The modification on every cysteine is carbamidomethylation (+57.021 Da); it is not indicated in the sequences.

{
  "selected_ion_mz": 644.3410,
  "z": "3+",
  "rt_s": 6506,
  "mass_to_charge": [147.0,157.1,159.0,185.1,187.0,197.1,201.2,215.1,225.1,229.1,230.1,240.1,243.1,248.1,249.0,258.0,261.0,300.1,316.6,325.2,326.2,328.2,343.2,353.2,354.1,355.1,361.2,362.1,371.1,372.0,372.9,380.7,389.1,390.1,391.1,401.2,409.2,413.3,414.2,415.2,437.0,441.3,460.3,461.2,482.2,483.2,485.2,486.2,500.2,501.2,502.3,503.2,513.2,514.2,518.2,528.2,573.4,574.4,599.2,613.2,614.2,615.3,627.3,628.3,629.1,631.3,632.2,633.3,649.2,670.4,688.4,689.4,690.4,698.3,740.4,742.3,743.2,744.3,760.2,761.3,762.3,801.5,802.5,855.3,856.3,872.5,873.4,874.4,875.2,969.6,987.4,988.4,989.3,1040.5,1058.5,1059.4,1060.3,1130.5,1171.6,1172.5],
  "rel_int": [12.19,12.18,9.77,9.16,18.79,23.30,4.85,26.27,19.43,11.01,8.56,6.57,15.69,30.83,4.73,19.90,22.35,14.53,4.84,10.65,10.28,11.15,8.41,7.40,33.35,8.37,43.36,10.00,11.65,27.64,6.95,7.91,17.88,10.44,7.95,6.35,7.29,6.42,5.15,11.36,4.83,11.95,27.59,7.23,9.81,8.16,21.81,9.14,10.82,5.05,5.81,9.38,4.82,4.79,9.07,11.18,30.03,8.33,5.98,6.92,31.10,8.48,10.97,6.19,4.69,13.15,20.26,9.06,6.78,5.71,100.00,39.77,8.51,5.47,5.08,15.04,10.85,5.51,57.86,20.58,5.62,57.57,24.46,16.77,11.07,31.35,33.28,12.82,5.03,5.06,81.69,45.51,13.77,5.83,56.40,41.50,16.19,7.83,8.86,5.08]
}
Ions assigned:
y6 688.4
y9 987.4
b6 760.2
y7 801.5
y10 1058.5
y9 M+1 988.4
y3 361.2
y6 M+1 689.4
b3-H2O 354.1
b7 873.4
y8 872.5
b5-H2O 614.2
y2 248.1
y5 573.4
y4 460.3
a2 215.1
y7 M+1 802.5
b4-H2O or y9-H2O²⁺ 485.2
b6 M+1 761.3
b5 632.2
b2-H2O 225.1
b7-H2O 855.3
b2 243.1
b6-H2O 742.3
b7 M+1 874.4
y1 147.0
y3 M+1 362.1
b4 503.2
b5 M+1 633.3
y11 1171.6
b5-H2O M+1 615.3
y3-H2O 343.2
b3-H2O M+1 355.1
y5 M+1 574.4
b10 1130.5
y4 M+1 461.2
y7²⁺ 401.2
y10-H2O 1040.5
y6-H2O 670.4
y11 M+1 1172.5
y9-H2O 969.6
Sequences that fit: {"ELEMEQIADAIDLVLTK": "99%"}
PTMs: none
Formula: C84H143N19O30S
Precursor error: +2.2 ppm
Intensity explained: 63%
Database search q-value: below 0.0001
Order not fixed by the main ion series: E1-L2, E3-M4

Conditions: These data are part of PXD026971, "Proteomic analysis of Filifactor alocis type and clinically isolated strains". Species: Filifactor alocis. Recorded for this sample: material: cells; medium: fastidious anaerobe agar; time: 3 days; extract: tryptic digest (PreOmics iST). Enzymatic digestion was performed using trypsin. Instrument = Orbitrap Fusion; fragmentation = HCD. The fragment scans are low resolution (about ±0.5 m/z).